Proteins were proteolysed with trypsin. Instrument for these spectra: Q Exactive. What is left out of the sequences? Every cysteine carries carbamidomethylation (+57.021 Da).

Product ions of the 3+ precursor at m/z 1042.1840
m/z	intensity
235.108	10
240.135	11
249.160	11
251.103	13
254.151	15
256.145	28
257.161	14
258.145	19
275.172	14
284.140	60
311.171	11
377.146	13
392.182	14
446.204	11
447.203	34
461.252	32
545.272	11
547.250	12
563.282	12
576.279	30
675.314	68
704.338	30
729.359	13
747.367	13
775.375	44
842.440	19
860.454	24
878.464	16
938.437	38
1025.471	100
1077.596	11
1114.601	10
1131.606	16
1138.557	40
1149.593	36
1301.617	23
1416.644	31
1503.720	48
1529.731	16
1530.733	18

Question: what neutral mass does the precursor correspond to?
It comes to 3123.530 Da, via (m/z − 1.00728) × 3.

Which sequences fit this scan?
VTAAGYTTILSAPWYLDYISYAQDWQK 99%

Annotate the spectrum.
275.172 [y2], 461.252 [y3], 576.279 [y4], 704.338 [y5], 775.375 [y6], 938.437 [y7], 1025.471 [y8], 1138.557 [y9], 1301.617 [y10], 1416.644 [y11], 1529.731 [y12], 563.282 [b6], 878.464 [b9], 257.161 [y2-H2O], 258.145 [y2-NH3], 254.151 [b3-H2O], 545.272 [b6-H2O], 747.367 [b8-H2O], 860.454 [b9-H2O], 1131.606 [b12-H2O], 235.108 [YA internal], 251.103 [SY internal], 256.145 [PW-CO internal], 284.140 [PW internal], 392.182 [YLD internal], 447.203 [PWY internal], 675.314 [PWYLD internal], 1530.733 [y12 iso1]

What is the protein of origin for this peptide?
Beta-hexosaminidase (hexb, A0A8C4NR05), residues 436 to 462.